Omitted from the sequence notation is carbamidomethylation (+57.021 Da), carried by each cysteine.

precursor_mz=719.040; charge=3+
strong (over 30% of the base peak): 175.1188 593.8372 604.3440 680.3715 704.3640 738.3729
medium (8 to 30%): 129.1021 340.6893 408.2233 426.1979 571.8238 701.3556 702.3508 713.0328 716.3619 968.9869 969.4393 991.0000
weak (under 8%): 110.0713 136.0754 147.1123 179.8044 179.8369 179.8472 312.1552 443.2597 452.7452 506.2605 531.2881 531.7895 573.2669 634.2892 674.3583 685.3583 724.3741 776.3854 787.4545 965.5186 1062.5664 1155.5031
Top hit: TPPRRPVPVADCEPPPVDR (uncertain)
Neutral mass: 2154.098 Da
Explained peaks: 175.1188 [y1] | 680.3715 [y6] | 340.6893 [y6 2+] | 969.4393 [y8] | 1155.5031 [y10] | 685.3583 [y18 3+] | 593.8372 [b11 2+] | 738.3729 [b13 2+] | 991.0000 [b18 2+] | 787.4545 [b7-NH3] | 713.0328 [precursor-H2O 3+] | 312.1552 [int PVD] | 506.2605 [int PPPVD]

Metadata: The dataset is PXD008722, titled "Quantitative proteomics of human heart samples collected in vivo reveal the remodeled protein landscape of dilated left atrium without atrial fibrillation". Species: Homo sapiens. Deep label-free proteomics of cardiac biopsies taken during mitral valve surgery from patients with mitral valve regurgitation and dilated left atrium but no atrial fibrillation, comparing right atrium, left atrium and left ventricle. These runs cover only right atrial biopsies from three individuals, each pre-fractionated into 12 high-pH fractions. The sample: material: right atrium biopsy; clinical group: mitral valve regurgitation; fraction: 12. Enzyme: trypsin. Spectra from Q Exactive, fragmentation method HCD.